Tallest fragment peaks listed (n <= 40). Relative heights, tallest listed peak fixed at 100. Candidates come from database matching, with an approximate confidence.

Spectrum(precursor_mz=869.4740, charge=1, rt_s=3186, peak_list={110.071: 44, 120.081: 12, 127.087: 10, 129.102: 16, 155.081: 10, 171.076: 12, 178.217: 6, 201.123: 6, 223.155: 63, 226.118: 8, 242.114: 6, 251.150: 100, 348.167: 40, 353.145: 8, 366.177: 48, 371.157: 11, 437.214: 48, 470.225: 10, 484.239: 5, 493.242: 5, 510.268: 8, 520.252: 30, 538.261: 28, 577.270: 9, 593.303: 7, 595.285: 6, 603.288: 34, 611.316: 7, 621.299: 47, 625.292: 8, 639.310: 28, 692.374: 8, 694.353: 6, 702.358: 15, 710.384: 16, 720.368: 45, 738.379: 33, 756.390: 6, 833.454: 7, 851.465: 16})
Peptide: HLDATTVL (prob. 0.98)
Calculated mass: 868.4654 Da
Matched intensity: 68%
Backbone bonds with an ion: 6 of 7
Precursor neutral mass: 868.467 Da
Order not fixed by the main ion series: H1-L2
Peak labels:
m/z 251.15: b2
m/z 223.16: a2
m/z 437.21: b4
m/z 366.18: b3
m/z 621.30: b6-H2O
m/z 720.37: b7-H2O
m/z 110.07: H immonium
m/z 738.38: b7
m/z 520.25: b5-H2O
m/z 538.26: b5
m/z 639.31: b6
m/z 710.38: a7
m/z 851.47: prec-H2O
m/z 510.27: a5
m/z 611.32: a6
m/z 201.12: int(TV)

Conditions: Sample source (organism): Homo sapiens. These peptides were analyzed without prior protease digestion. Acquisition details: instrument Orbitrap Fusion Lumos, fragmentation HCD.